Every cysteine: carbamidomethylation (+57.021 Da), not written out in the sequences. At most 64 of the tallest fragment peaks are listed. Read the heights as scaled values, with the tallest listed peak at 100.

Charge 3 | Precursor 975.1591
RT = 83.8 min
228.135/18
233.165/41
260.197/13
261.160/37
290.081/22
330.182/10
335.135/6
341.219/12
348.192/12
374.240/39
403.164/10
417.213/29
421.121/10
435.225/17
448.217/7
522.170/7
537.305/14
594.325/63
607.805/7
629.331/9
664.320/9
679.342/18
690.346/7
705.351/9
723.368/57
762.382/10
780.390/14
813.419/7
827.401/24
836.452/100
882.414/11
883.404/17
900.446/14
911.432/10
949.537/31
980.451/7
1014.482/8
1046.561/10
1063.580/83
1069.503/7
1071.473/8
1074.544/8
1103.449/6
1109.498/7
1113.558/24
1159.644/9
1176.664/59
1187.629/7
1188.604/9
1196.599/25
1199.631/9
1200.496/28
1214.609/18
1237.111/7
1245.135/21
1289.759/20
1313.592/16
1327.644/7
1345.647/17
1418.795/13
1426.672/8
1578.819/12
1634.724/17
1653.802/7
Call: FISSPPPSSGGVTMCEILNILEGYNLK, 99%
Chemical formula: C130H207N31O41S2; Mass error: +1.6 ppm; Explained intensity: 78%; Cleavages seen: 22 of 26; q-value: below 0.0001; Taxon: Photorhabdus laumondii; Neutral mass: 2922.455 Da
Annotation: 228.135: int LN, 233.165: a2, 260.197: y2, 261.160: b2, 290.081: int CE, 330.182: b3-H2O, 335.135: int GYN, 341.219: int ILN, 348.192: b3, 374.240: y3, 403.164: int CEI, 417.213: b4-H2O, 421.121: int MCE, 435.225: b4, 448.217: int GYNL, 522.170: int TMCE, 537.305: y4, 594.325: y5, 629.331: b6, 705.351: y6-H2O, 723.368: y6, 813.419: b8, 836.452: y7, 900.446: b9, 949.537: y8, 1014.482: b11, 1046.561: y9-NH3, 1063.580: y9, 1113.558: b12, 1159.644: y10-NH3, 1176.664: y10, 1196.599: y22++, 1214.609: b13, 1245.135: y23++, 1289.759: y11, 1327.644: b14-H2O, 1345.647: b14, 1418.795: y12, 1578.819: y13, 1634.724: b16

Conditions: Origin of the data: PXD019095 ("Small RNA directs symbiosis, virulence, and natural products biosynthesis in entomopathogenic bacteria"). The sample derives from Photorhabdus laumondii. Protease: trypsin. Run on Q Exactive.